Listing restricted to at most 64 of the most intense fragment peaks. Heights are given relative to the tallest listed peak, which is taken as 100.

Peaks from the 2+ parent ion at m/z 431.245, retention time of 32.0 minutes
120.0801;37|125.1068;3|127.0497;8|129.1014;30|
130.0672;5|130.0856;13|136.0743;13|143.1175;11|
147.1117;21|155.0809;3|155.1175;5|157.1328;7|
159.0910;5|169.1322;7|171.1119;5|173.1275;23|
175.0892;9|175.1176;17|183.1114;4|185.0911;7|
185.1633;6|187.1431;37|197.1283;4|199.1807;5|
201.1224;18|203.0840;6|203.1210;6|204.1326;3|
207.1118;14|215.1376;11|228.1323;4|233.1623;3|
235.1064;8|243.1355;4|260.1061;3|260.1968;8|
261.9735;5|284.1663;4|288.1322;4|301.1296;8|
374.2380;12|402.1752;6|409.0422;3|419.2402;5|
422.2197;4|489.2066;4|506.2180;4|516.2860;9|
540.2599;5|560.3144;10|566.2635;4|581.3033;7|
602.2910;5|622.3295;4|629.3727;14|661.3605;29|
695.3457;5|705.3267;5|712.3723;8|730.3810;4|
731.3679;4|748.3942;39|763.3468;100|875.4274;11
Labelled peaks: 147.1117: y1 | 260.1968: y2 | 374.2380: y3 | 560.3144: y4 | 661.3605: y5 | 748.3942: y6 | 201.1224: b2 | 602.2910: b5 | 129.1014: y1-H2O | 130.0856: y1-NH3 | 730.3810: y6-H2O | 731.3679: y6-NH3 | 183.1114: b2-H2O | 173.1275: a2 | 402.1752: int. TWN | 489.2066: int. STWN | 159.0910: immonium W
Best candidate: LSTWNLK - 99%
Chemical formula: C40H64N10O11
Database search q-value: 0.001
Order not fixed by the main ion series: none

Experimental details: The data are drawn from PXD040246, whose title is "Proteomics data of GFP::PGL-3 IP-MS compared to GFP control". Taxon: Caenorhabditis elegans. For digestion, trypsin was used. MS/MS on Orbitrap Exploris 480, fragmentation by HCD.